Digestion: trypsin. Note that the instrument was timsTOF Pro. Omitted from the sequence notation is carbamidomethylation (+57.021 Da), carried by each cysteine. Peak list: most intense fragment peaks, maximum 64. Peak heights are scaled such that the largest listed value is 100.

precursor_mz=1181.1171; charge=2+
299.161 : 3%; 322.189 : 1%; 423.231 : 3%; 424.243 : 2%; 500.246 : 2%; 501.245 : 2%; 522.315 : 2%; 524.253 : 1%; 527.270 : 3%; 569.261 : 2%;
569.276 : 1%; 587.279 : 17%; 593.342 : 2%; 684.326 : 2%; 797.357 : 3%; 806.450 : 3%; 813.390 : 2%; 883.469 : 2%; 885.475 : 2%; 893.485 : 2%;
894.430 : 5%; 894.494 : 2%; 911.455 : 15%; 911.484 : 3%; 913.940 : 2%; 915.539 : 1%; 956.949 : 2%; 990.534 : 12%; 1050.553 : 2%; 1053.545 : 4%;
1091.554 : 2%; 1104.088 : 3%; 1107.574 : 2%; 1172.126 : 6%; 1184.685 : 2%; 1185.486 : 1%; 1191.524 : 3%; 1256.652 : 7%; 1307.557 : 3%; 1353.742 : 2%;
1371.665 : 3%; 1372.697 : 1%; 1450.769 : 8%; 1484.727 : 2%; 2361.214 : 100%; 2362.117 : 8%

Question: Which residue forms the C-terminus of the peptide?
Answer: That is arginine (R).

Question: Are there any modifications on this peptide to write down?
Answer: Nope.

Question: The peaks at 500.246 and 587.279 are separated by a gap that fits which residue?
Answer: The residue matching the gap of 87.033 is serine (S), residue mass 87.032.

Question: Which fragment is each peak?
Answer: 322.19 -> y_2, 423.23 -> y_3, 500.25 -> b_5, 569.26 -> b_6-H2O, 587.28 -> b_6, 593.34 -> y_5, 684.33 -> b_7, 806.45 -> y_8, 893.49 -> y_9, 894.43 -> b_10-NH3, 911.46 -> b_10, 990.53 -> y_10, 1107.57 -> b_12, 1172.13 -> parent-H2O++, 1371.67 -> b_14, 1450.77 -> y_14, 2361.21 -> parent

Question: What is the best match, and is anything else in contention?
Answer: SAVQNSPGAVPVTYPSGGVAVTFR
Match confidence: 0.99

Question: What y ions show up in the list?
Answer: y2, y3, y5, y8, y9, y10 and y14.

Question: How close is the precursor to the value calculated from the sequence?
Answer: m/z (calc) = 1181.1135; error = +3.0 ppm.

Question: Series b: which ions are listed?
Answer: b5, b6, b7, b10, b12 and b14.